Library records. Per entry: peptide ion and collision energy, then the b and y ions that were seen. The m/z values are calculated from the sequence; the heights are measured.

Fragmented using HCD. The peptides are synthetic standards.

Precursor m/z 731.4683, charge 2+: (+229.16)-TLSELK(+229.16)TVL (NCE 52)
231.170 15 y2
331.218 100 b1
332.218 9 y3
444.302 44 b2
531.334 52 b3
565.863 4 b6 2+
660.377 58 b4
689.476 5 y4
773.461 12 b5
802.560 1 y5

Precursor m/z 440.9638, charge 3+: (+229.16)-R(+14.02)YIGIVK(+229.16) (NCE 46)
200.647 28 b1 2+
282.179 12 b2 2+
338.721 6 b3 2+
367.232 28 b4 2+
376.276 100 y1
400.287 15 b1
423.774 7 b5 2+
475.344 67 y2
563.350 4 b2
588.428 7 y3
645.450 15 y4
676.434 4 b3
733.456 24 b4
758.534 3 y5
846.540 6 b5

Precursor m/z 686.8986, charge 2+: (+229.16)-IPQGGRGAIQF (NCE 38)
166.086 2 y1
294.145 4 y2
343.254 73 b1
419.758 4 b6 2+
483.788 2 b8 2+
515.775 2 y10 2+
540.330 3 b9 2+
568.366 3 b3
604.359 8 b10 2+
682.409 2 b5
748.410 1 y7
805.432 6 y8
933.490 4 y9
1030.543 100 y10

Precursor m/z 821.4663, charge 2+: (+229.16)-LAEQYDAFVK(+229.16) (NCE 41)
343.254 100 b1
376.276 85 y1
414.291 65 b2
475.344 41 y2
543.334 78 b3
622.413 25 y3
671.393 54 b4
693.450 43 y4
808.477 11 y5
834.456 12 b5
949.483 83 b6
971.540 9 y6
1020.520 28 b7
1099.599 3 y7
1167.588 11 b8
1228.641 2 y8
1266.657 3 b9
1299.678 3 y9

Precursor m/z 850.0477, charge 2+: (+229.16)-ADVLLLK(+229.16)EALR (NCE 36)
175.119 45 y1
288.203 4 y2
301.207 25 b1
359.240 29 y3
416.234 100 b2
423.274 2 y5 2+
479.816 1 y6 2+
488.283 8 y4
515.303 31 b3
536.358 2 y7 2+
592.900 5 y8 2+
606.410 10 b7 2+
628.387 34 b4
642.434 51 y9 2+
670.931 15 b8 2+
699.948 6 y10 2+
706.450 25 b9 2+
741.471 28 b5
762.992 27 b10 2+
845.541 16 y5
854.555 13 b6
958.625 24 y6
1071.709 29 y7
1184.793 36 y8
1211.813 8 b7
1283.861 55 y9
1340.855 15 b8
1398.888 25 y10
1411.892 10 b9
1524.977 21 b10

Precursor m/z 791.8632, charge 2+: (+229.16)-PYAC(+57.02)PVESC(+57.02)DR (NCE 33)
175.119 100 y1
290.146 8 y2
450.177 6 y3
490.286 43 b2
537.209 59 y4
561.323 45 b3
666.251 8 y5
721.354 79 b4
765.320 3 y6
818.407 3 b5
862.372 49 y7
917.475 25 b6
1022.403 26 y8
1046.518 31 b7
1093.440 28 y9
1133.550 5 b8
1256.503 12 y10
1293.581 3 b9
1408.607 21 b10

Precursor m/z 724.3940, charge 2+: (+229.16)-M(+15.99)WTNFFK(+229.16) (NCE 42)
376.276 100 y1
377.206 30 b1
523.344 69 y2
563.285 4 b2
664.333 2 b3
670.413 38 y3
778.376 4 b4
784.456 47 y4
885.503 29 y5
925.444 3 b5
1071.583 17 y6

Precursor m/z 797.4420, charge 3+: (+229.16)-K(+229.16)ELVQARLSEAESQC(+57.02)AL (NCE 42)
132.102 67 y1
203.139 36 y2
294.218 16 b1 2+
358.739 100 b2 2+
363.170 14 y3
415.281 65 b3 2+
464.815 40 b4 2+
528.845 72 b5 2+
564.363 35 b6 2+
587.428 42 b1
642.414 25 b7 2+
716.471 40 b2
742.472 12 b9 2+
806.993 98 b10 2+
829.555 20 b3
842.512 42 b11 2+
907.033 93 b12 2+
928.623 25 b4
950.549 41 b13 2+
1014.578 23 b14 2+
1056.682 14 b5
1127.719 9 b6